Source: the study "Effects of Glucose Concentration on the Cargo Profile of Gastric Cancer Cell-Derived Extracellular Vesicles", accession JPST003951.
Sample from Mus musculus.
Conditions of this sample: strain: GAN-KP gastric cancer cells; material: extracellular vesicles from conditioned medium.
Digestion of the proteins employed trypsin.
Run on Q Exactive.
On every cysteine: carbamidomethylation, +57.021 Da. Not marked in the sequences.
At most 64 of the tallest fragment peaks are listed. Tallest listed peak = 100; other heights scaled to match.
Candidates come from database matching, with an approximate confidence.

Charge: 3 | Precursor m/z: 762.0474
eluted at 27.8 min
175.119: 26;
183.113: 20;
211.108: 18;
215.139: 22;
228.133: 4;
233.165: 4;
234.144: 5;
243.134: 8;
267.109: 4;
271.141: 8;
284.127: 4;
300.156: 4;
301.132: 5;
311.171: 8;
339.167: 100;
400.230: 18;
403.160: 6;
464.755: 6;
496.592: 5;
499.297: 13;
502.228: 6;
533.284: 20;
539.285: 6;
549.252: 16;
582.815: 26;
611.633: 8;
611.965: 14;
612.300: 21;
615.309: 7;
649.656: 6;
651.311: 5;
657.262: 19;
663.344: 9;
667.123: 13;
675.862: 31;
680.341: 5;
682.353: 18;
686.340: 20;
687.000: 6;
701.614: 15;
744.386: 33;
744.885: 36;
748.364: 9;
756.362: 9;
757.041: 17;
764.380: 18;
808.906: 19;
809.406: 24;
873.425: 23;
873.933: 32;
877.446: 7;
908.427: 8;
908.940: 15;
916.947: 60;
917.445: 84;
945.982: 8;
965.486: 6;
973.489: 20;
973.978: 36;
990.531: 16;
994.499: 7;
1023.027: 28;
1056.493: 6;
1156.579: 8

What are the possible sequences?
[Gln->pyro-Glu]-QVQLSEEHWVHESGRPVQR, probability 0.99

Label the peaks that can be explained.
175.119 [y1], 499.297 [y4], 400.230 [y7(2+)], 464.755 [y8(2+)], 533.284 [y9(2+)], 582.815 [y10(2+)], 675.862 [y11(2+)], 744.386 [y12(2+)], 808.906 [y13(2+)], 873.425 [y14(2+)], 916.947 [y15(2+)], 973.489 [y16(2+)], 211.108 [b2], 339.167 [b3], 539.285 [b5], 908.427 [y15-17(2+)], 183.113 [a2], 311.171 [a3], 756.362 [p-17(3+)], 228.133 [internal VQ], 267.109 [internal EH], 744.885 [y12(2+) M+1], 809.406 [y13(2+) M+1], 873.933 [y14(2+) M+1], 917.445 [y15(2+) M+1]

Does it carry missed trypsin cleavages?
None were missed.